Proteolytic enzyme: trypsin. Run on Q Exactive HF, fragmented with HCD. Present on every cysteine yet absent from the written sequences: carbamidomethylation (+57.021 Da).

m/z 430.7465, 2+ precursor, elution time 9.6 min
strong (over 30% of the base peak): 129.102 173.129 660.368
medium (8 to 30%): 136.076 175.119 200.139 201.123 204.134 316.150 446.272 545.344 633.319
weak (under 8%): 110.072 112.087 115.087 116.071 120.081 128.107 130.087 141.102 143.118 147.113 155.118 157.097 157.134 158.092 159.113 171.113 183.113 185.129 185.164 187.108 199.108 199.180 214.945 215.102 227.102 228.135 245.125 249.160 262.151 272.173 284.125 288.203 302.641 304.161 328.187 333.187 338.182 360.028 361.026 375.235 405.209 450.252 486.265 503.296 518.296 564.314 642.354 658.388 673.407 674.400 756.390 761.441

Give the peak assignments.
175.119 → y1+ +R
262.151 → y2+ +S
333.187 → y3+ +A
446.272 → y4+ +L
545.344 → y5+ +V
660.368 → y6+ +D
201.123 → b2+ +TV
316.150 → b3+ +D
158.092 → y1-NH3+
245.125 → y2-NH3+
642.354 → y6-H2O+
183.113 → b2-H2O+
173.129 → a2+
157.134 → int. LA-CO
185.129 → int. LA
187.108 → int. VD-CO
215.102 → int. VD
328.187 → int. DVL
112.087 → imm. R-NH3

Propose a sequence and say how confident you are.
TVDVLASR (prob. 99%)

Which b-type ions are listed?
b2 and b3.